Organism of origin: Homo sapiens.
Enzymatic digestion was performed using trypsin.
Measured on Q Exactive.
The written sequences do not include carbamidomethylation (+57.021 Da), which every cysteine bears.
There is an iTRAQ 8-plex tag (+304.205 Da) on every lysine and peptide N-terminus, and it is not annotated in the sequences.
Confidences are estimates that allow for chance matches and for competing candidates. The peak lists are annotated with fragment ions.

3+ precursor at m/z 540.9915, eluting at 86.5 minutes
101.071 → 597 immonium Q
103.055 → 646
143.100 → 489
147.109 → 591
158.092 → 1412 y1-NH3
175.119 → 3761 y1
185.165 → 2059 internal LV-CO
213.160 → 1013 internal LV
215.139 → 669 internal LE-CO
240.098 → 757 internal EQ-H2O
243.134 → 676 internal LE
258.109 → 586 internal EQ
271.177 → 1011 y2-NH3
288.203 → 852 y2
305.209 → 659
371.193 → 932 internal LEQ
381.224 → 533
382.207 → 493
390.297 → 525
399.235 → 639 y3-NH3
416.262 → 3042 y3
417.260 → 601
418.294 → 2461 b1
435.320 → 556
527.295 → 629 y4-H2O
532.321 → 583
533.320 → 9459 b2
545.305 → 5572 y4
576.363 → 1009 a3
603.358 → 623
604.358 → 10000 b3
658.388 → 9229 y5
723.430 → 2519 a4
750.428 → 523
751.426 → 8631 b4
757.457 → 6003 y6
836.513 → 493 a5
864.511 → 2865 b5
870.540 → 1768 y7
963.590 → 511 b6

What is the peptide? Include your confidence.
LDAFLVLEQLR
Confidence: 99%

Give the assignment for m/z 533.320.
mz=533.320; ion=b2; description=the first 2 residues (LD), charge 1+